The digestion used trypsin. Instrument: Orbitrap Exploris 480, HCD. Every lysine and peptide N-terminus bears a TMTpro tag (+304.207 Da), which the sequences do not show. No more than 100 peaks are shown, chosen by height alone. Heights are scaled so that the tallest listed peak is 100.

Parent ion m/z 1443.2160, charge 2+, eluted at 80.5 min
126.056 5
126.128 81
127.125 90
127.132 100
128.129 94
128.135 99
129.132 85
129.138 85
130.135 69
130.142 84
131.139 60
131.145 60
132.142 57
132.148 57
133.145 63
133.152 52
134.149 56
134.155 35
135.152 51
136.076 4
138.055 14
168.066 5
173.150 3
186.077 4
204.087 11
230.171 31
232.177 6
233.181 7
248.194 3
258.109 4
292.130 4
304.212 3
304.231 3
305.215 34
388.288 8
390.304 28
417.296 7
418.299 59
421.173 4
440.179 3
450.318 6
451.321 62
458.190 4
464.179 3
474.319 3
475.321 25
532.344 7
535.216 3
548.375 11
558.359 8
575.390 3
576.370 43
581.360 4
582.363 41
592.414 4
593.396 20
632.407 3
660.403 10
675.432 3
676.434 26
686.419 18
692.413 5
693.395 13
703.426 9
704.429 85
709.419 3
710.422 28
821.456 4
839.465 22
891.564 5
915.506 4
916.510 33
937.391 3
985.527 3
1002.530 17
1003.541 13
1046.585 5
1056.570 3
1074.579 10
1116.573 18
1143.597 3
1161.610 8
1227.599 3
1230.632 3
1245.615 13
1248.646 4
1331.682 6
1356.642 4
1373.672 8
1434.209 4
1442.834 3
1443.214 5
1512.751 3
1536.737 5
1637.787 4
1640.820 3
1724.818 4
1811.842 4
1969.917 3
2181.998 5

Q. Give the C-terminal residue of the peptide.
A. K = lysine.

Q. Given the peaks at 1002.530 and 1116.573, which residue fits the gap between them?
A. Difference 114.043, in line with asparagine (N) (residue mass 114.043).

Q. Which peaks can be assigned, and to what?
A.
451.321,y1+ +K
582.363,y2+ +M
710.422,y3+ +Q
839.465,y4+ +E
1002.530,y5+ +Y
1116.573,y6+ +N
1245.615,y7+ +E
1373.672,y8+ +Q
1536.737,y9+ +Y
1637.787,y10+ +T
1724.818,y11+ +S
1811.842,y12+ +S
1969.917,y14+ +SA
2181.998,y16+ +PD
418.299,b1+ +L
475.321,b2+ +G
576.370,b3+ +T
704.429,b4+ +Q
916.510,b6+ +PD
1074.579,b8+ +SA
1161.610,b9+ +S
1248.646,b10+ +S
1512.751,b12+ +TY
1640.820,b13+ +Q
692.413,y3-H2O+
693.395,y3-NH3+
821.456,y4-H2O+
1227.599,y7-H2O+
1356.642,y8-NH3+
558.359,b3-H2O+
686.419,b4-H2O+
985.527,b7-H2O+
1056.570,b8-H2O+
1143.597,b9-H2O+
1230.632,b10-H2O+
1331.682,b11-H2O+
390.304,a1+
548.375,a3+
676.434,a4+
1046.585,a8+
1434.209,p-H2O++
1443.214,p++
258.109,int(QE)
292.130,int(YQ)
421.173,int(YQE)
458.190,int(PDSAS)
535.216,int(YQEN)
136.076,immonium Y
305.215,cleaved tag
126.128,reporter ion
127.125,reporter ion
127.132,reporter ion
128.129,reporter ion
128.135,reporter ion
129.132,reporter ion
129.138,reporter ion
130.135,reporter ion
130.142,reporter ion
131.139,reporter ion
131.145,reporter ion
132.142,reporter ion
132.148,reporter ion
133.145,reporter ion
133.152,reporter ion
134.149,reporter ion
134.155,reporter ion
135.152,reporter ion
1003.541,y5+ isotope

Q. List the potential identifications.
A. LGTQPDSASSTYQENYEQMK (prob. 0.99)

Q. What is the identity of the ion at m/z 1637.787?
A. It is y10+ at m/z 1637.787: the last 10 residues (TYQENYEQMK), charge 1+.

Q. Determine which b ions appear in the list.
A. b1, b2, b3, b4, b6, b8, b9, b10, b12 and b13.